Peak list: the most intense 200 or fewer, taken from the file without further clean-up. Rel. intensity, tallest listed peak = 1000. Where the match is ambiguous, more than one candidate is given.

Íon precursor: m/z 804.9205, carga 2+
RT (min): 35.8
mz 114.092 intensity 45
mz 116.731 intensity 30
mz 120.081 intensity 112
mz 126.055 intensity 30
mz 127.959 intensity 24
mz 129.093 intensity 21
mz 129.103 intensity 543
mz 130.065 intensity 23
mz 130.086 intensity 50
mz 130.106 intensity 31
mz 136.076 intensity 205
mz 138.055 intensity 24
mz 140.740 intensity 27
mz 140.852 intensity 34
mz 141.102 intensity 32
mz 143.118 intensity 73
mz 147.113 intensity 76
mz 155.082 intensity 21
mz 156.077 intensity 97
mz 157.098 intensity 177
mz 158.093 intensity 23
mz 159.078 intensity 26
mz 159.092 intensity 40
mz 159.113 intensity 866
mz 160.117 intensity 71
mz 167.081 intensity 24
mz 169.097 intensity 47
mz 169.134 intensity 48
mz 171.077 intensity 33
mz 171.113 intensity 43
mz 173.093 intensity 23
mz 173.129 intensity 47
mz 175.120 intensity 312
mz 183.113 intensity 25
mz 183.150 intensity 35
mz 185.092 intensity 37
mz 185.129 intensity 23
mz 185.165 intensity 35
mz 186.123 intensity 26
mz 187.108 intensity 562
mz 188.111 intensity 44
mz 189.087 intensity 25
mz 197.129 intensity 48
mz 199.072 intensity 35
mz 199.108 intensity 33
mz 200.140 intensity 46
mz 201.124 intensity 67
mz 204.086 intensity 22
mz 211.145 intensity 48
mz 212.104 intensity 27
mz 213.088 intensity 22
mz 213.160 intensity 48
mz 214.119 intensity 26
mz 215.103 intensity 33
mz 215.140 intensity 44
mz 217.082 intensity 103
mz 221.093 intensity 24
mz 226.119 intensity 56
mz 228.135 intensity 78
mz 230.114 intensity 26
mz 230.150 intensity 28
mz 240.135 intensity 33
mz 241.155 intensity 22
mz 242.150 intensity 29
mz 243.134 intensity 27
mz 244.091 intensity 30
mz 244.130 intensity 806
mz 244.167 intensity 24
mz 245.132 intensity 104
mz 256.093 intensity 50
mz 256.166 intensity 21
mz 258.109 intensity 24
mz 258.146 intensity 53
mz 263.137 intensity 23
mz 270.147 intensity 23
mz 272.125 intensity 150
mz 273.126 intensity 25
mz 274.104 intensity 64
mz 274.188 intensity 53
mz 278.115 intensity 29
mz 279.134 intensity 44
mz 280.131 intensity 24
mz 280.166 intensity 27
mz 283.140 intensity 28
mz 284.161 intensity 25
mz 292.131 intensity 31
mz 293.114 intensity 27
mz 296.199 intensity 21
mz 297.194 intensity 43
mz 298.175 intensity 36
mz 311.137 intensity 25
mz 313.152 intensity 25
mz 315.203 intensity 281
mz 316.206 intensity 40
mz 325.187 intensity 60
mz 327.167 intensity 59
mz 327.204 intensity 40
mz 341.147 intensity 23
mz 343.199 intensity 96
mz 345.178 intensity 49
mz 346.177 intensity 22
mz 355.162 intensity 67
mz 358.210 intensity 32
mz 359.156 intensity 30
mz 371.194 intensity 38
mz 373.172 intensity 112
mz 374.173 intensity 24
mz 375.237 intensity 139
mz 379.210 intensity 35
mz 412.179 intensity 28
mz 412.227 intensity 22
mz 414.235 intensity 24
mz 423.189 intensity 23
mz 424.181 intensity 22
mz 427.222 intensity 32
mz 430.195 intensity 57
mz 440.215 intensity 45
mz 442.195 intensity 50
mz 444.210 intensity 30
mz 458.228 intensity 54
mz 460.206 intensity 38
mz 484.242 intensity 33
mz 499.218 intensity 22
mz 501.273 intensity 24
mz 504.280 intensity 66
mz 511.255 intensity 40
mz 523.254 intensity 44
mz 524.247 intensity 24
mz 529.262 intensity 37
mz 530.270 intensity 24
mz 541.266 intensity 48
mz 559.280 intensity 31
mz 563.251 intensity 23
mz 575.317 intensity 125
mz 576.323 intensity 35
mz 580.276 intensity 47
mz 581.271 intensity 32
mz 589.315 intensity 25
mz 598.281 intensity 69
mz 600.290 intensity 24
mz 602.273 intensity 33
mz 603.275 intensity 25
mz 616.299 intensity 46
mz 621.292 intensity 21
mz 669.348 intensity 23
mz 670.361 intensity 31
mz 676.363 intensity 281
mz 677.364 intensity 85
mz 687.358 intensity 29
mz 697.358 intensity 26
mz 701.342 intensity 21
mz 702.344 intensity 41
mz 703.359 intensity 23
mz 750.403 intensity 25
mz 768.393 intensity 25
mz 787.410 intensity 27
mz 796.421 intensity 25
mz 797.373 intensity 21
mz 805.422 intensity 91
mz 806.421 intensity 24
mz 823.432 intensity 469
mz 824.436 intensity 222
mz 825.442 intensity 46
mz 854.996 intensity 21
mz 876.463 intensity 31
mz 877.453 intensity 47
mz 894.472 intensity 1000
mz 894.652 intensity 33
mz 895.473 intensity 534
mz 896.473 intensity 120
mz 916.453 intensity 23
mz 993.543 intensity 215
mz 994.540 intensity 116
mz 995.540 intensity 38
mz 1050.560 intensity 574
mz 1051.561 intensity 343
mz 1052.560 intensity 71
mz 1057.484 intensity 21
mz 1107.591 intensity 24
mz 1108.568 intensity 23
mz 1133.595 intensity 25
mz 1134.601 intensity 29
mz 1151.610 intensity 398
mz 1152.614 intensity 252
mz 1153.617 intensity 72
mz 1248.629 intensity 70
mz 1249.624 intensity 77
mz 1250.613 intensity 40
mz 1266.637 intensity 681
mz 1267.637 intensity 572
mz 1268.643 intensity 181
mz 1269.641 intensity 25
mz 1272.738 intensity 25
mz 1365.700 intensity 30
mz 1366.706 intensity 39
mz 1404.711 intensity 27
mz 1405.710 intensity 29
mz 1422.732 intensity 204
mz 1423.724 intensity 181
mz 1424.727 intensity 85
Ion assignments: 175.120 -> y1, 274.188 -> y2, 375.237 -> y3, 504.280 -> y4, 575.317 -> y5, 676.363 -> y6, 823.432 -> y7, 894.472 -> y8, 993.543 -> y9, 1050.560 -> y10, 1151.610 -> y11, 1266.637 -> y12, 1365.700 -> y13, 1422.732 -> y14, 187.108 -> b2, 244.130 -> b3, 343.199 -> b4, 458.228 -> b5, 559.280 -> b6, 616.299 -> b7, 158.093 -> y1-NH3, 358.210 -> y3-NH3, 876.463 -> y8-H2O, 877.453 -> y8-NH3, 1133.595 -> y11-H2O, 1248.629 -> y12-H2O, 1404.711 -> y14-H2O, 1405.710 -> y14-NH3, 703.359 -> y14-NH3^2+, 169.097 -> b2-H2O, 226.119 -> b3-H2O, 325.187 -> b4-H2O, 440.215 -> b5-H2O, 541.266 -> b6-H2O, 598.281 -> b7-H2O, 697.358 -> b8-H2O, 768.393 -> b9-H2O, 159.113 -> a2, 315.203 -> a4, 129.103 -> internal-VG-CO, 143.118 -> internal-VA-CO, 155.082 -> internal-TA-H2O, 157.098 -> internal-VG, 159.078 -> internal-TG, 171.113 -> internal-VA, 173.093 -> internal-TA, 173.129 -> internal-TV-CO, 183.113 -> internal-TV-H2O, 189.087 -> internal-DT-CO, 199.072 -> internal-DT-H2O, 201.124 -> internal-TV, 215.103 -> internal-VD, 217.082 -> internal-DT, 228.135 -> internal-GVA, 240.135 -> internal-TGV-H2O, 256.093 -> internal-DTG-H2O, 256.166 -> internal-VGV, 258.146 -> internal-TGV, 272.125 -> internal-GVD, 274.104 -> internal-DTG, 371.194 -> internal-VGVD, 373.172 -> internal-GVDT, 120.081 -> imm. F, 130.106 -> internal-VG-CO isotope, 160.117 -> a2 isotope, 188.111 -> b2 isotope, 245.132 -> b3 isotope, 273.126 -> internal-GVD isotope, 316.206 -> a4 isotope, 374.173 -> internal-GVDT isotope, 576.323 -> y5 isotope, 677.364 -> y6 isotope, 824.436 -> y7 isotope, 825.442 -> y7 2nd isotope, 895.473 -> y8 isotope, 896.473 -> y8 2nd isotope, 994.540 -> y9 isotope, 995.540 -> y9 2nd isotope, 1051.561 -> y10 isotope, 1052.560 -> y10 2nd isotope, 1134.601 -> y11-H2O isotope, 1152.614 -> y11 isotope, 1153.617 -> y11 2nd isotope, 1249.624 -> y12-H2O isotope, 1267.637 -> y12 isotope, 1268.643 -> y12 2nd isotope, 1269.641 -> y12 3rd isotope, 1366.706 -> y13 isotope, 1423.724 -> y14 isotope, 1424.727 -> y14 2nd isotope
Shortlist:
1. SVGVDTGVAFTAETVR, 0.99
Calculated mass: 1607.8155 Da
Precursor error: +6.8 ppm
Intensity explained: 78%
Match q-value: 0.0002
From protein: Apolipophorins (Q9U943)
Residues: 2102-2117
Precursor neutral mass: 1607.826 Da
Stretches of unproven order: S1-V2

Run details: Conditions of this sample: material: dried whole insect powder. Enzymatic digestion was performed using trypsin. Note that the instrument was Q Exactive HF.